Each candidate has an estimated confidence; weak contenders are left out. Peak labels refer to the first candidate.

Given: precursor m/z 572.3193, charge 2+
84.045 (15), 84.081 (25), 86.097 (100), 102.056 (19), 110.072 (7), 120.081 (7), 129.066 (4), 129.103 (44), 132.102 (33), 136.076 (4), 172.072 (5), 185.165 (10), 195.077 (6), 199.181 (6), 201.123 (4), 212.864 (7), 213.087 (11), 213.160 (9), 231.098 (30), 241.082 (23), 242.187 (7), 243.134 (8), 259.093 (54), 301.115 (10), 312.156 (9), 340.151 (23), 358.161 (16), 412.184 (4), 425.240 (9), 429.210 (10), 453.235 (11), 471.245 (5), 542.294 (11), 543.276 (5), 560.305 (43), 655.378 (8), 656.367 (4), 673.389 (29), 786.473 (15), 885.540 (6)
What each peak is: y1 +I = 132.102, y5 = 560.305, y6 +I = 673.389, y7 +L = 786.473, y8 +V = 885.540, b2 +EE = 259.093, b3 +V = 358.161, b4 +L = 471.245, y2-H2O = 243.134, y5-H2O = 542.294, y5-NH3 = 543.276, y6-H2O = 655.378, y6-NH3 = 656.367, b2-H2O = 241.082, b3-H2O = 340.151, b4-H2O = 453.235, a1 = 102.056, a2 = 231.098, int NG = 172.072, int VL-CO = 185.165, int VL = 213.160, int IK = 242.187, int NGE = 301.115, int KNGE = 429.210, imm E-H2O = 84.045, imm K-NH3 = 84.081, imm L/I = 86.097
Likeliest peptide: EEVLIKNGEI
Reliability: 99%
Modifications: none
Precursor mass error: +5.0 ppm
Matched intensity: 81%
Bond coverage: 5 of 9
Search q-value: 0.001
Taxon: Homo sapiens
Observed mass: 1142.624 Da
Residues the ladder does not order: K6-E9

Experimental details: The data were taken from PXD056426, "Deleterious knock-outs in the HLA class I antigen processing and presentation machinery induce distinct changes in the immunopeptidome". Derived from Homo sapiens. Conditions of this sample: strain: HAP1; material: cultured cells; extract: HLA class I immunopeptides (W6/32 immunoprecipitation). Data were acquired on peptides that had not been treated with a protease. Acquisition: HCD on Q Exactive HF.